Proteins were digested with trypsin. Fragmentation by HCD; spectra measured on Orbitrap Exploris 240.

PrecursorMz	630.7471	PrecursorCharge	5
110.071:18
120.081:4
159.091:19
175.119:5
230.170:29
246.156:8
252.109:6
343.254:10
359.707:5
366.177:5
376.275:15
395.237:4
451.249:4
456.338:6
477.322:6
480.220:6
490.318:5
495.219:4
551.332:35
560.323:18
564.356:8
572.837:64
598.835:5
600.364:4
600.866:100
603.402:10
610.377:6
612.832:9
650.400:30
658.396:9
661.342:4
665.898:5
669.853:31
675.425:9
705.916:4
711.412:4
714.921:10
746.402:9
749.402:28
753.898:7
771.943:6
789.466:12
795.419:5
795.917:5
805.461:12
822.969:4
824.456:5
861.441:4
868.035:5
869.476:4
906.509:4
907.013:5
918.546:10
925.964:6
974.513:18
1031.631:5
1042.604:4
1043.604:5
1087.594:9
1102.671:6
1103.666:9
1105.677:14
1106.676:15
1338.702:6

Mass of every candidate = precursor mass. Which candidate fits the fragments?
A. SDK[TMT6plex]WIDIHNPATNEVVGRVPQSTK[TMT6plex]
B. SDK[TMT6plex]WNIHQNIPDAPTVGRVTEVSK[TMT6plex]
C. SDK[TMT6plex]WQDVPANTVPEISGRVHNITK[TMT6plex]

A, i.e. SDK[TMT6plex]WIDIHNPATNEVVGRVPQSTK[TMT6plex]. The counts of b and y ions that match are 21 for A, 3 for B and 4 for C.

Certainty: 99%
Peak annotations:
110.071: immonium H
159.091: immonium W
230.170: intact tag
252.109: HN internal
366.177: DIH internal
376.275: y1
395.237: y5 2+
477.322: y2
480.220: DIHN internal
551.332: y8 2+
560.323: b3
564.356: y3
600.866: y9 2+
612.832: b8 2+
650.400: y10 2+
661.342: b9-NH3 2+
669.853: b9 2+
705.916: y11-H2O 2+
714.921: y11 2+
746.402: b4
753.898: b11 2+
771.943: y12 2+
789.466: y5
795.419: b12-H2O 2+
795.917: b12-H2O 2+ iso1
861.441: b13 2+
906.509: y15 2+
907.013: y15 2+ iso1
925.964: b14 2+
974.513: b6
1087.594: b7
1338.702: b9